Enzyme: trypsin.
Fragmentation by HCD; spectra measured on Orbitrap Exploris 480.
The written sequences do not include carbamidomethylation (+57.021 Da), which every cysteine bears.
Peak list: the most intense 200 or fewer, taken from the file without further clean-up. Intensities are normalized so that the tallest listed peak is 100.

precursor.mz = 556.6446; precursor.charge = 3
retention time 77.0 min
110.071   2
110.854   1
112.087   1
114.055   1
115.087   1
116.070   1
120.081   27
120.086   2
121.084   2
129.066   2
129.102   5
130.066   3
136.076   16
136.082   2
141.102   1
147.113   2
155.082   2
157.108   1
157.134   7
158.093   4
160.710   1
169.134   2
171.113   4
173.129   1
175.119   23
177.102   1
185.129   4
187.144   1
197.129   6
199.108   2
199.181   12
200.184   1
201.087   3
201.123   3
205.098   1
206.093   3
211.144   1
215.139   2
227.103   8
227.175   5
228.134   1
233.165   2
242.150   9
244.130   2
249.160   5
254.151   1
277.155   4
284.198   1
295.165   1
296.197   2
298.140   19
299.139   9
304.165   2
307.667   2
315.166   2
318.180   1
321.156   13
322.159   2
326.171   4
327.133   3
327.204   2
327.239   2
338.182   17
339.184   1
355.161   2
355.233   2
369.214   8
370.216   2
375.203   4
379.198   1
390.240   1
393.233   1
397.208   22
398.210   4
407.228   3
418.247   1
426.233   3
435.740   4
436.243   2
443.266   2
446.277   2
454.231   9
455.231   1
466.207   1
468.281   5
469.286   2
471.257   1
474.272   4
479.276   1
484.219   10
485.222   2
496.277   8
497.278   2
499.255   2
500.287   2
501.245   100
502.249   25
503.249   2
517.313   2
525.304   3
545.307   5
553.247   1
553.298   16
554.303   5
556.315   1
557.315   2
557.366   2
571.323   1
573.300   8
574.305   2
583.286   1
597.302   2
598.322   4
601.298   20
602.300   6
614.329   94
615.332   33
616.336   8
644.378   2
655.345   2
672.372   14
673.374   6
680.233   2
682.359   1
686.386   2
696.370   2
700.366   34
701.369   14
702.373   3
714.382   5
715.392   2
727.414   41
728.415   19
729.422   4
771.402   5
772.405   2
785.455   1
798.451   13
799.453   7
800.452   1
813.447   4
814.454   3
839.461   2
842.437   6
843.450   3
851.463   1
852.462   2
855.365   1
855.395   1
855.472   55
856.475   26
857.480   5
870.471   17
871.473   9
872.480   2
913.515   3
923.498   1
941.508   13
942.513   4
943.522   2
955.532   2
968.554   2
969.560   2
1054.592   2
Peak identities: 501.245 y3, 614.329 y4, 855.472 y7, 727.414 y5, 700.366 b7, 615.332 y4 13C, 120.081 immonium F, 856.475 y7 13C, 502.249 y3 13C, 175.119 y1, 397.208 b4, 601.298 int PEAVGF, 298.140 int PEA, 728.415 y5 13C, 338.182 y2, 870.471 b9, 553.298 b6, 136.076 immonium Y, 672.372 a7, 701.369 b7 13C, 798.451 y6, 321.156 y2-NH3, 941.508 b10, 199.181 int LI-CO, 484.219 y3-NH3, 242.150 int LGA, 871.473 b9 13C, 454.231 int PEAVG, 299.139 int YY-CO, 369.214 a4, 496.277 b5, 616.336 y4 13C2, 227.103 int PE, 157.134 int AL-CO, 799.453 y6 13C, 602.300 int PEAVGF 13C, 197.129 b2, 673.374 a7 13C, 227.175 int LI, 857.480 y7 13C2, 468.281 a5, 554.303 b6 13C, 249.160 int IY-CO, 813.447 b8, 158.093 y1-NH3, 171.113 int AV, 942.513 b10 13C, 326.171 b3, 277.155 int IY, 729.422 y5 13C2, 185.129 int AL, 375.203 int AVGF, 398.210 b4 13C, 525.304 a6, 702.373 b7 13C2, 913.515 a10, 814.454 b8 13C, 201.087 int EA, 327.133 int YY, 485.222 y3-NH3 13C, 307.667 y4++, 169.134 a2, 322.159 y2-NH3 13C, 968.554 y8, 355.233 int LGAL, 872.480 b9 13C2, 129.066 int GA, 503.249 y3 13C2, 121.084 immonium F 13C, 943.522 b10 13C2, 597.302 y4-NH3, 469.286 a5 13C, 370.216 a4 13C, 199.108 int PE-CO, 1054.592 b11, 304.165 int VGF, 969.560 y8 13C, 852.462 b9-H2O, 497.278 b5 13C, 112.087 immonium R-NH3, 318.180 int GFL, 339.184 y2 13C, 379.198 b4-H2O, 923.498 b10-H2O, 177.102 int GF-CO, 682.359 b7-H2O, 390.240 int LIY, 785.455 a8, 200.184 int LI-CO 13C, 205.098 int GF, 800.452 y6 13C2, 157.108 y1-H2O, 228.134 int AVG, 455.231 int PEAVG 13C
Sequence: VPEAVGFLGALIYYR
Estimated probability: 0.95
Modifications: none
Calculated monoisotopic mass: 1666.9083 Da
Explained intensity: 86%
Cleavages seen: 13 of 14
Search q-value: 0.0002
Neutral mass: 1666.912 Da
Order taken from the database: V1-P2